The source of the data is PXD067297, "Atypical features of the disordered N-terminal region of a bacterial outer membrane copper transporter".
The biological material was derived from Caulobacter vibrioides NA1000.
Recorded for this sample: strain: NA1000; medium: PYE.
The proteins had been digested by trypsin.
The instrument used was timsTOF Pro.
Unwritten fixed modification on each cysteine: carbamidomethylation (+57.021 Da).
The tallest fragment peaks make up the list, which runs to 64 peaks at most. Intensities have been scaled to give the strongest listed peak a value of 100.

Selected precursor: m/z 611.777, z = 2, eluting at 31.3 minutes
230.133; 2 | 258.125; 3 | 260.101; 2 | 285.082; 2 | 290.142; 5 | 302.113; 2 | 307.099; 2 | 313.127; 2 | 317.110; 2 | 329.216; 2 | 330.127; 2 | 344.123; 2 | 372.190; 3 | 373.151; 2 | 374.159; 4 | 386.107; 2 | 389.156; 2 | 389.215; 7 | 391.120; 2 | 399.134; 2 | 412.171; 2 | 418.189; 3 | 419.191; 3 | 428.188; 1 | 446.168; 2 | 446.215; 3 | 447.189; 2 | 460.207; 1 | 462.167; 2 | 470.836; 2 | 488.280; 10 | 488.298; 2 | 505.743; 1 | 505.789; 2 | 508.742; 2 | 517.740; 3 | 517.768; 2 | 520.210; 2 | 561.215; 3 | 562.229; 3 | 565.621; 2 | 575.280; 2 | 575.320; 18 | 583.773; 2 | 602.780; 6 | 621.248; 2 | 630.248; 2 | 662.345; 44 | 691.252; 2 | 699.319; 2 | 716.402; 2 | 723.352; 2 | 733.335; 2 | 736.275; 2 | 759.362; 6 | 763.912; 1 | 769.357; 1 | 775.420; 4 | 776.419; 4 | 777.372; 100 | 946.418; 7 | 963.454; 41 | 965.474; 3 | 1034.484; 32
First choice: GMAWDSSVVDR [very high, 99%]
Chemical formula: C51H79N15O18S
Calculated mass: 1221.5448 Da
Intensity explained: 75%
Cleavages seen: 8 of 10
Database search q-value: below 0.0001
Protein's organism: Caulobacter vibrioides
Precursor neutral mass: 1221.539 Da
Annotated peaks: 258.13 -> int AW, 290.14 -> y2, 302.11 -> int WD, 372.19 -> y3-NH3, 373.15 -> int AWD, 389.22 -> y3, 488.28 -> y4, 508.74 -> y9-H2O^2+, 517.74 -> y9^2+, 561.22 -> b5, 575.32 -> y5, 602.78 -> precursor-H2O^2+, 662.35 -> y6, 759.36 -> y7-H2O, 777.37 -> y7, 946.42 -> y8-NH3, 963.45 -> y8, 1034.48 -> y9